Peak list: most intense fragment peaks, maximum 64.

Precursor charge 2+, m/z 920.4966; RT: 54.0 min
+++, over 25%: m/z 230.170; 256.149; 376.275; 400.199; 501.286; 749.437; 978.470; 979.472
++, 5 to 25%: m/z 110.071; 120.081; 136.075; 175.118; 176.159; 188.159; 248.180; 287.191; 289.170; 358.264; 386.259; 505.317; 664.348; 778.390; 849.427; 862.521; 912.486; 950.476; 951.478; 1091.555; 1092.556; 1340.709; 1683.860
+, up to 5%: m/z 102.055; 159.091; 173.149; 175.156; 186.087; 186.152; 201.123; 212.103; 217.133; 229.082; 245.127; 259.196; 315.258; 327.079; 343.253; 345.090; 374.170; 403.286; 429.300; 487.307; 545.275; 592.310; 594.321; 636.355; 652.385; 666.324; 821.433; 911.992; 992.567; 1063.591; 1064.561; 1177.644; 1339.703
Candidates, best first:
1. (tmt)-GVDYNAEIPFEK(tmt) (confidence 99%)
Modified residues: a TMT 6/10/11-plex tag on the N-terminus and a TMT 6/10/11-plex tag on K12
Molecular formula: C79[13C]8H132N16[15N]2O25
Error: -1.8 ppm
Matched intensity: 69%
Backbone bonds with an ion: 11 of 11
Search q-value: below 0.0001
Assignments:
| m/z | ion |
|---|---|
| 376.28 | y1 |
| 505.32 | y2 |
| 652.39 | y3 |
| 749.44 | y4 |
| 862.52 | y5 |
| 1339.70 | y9 |
| 287.19 | b1 |
| 386.26 | b2 |
| 501.29 | b3 |
| 664.35 | b4 |
| 778.39 | b5 |
| 849.43 | b6 |
| 978.47 | b7 |
| 1091.56 | b8 |
| 487.31 | y2-H2O |
| 259.20 | a1 |
| 358.26 | a2 |
| 636.36 | a4 |
| 821.43 | a6 |
| 950.48 | a7 |
| 186.09 | internal NA |
| 217.13 | internal PF-CO |
| 245.13 | internal PF |
| 374.17 | internal PFE |
| 102.06 | immonium E |
| 120.08 | immonium F |
| 136.08 | immonium Y |
| 230.17 | cleaved tag |
| 979.47 | b7 isotope |

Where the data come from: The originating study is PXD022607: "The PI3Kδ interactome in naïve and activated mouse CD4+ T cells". The sample originates from Mus musculus. The proteins were cleaved with trypsin. Run on Q Exactive Plus, fragmented with HCD.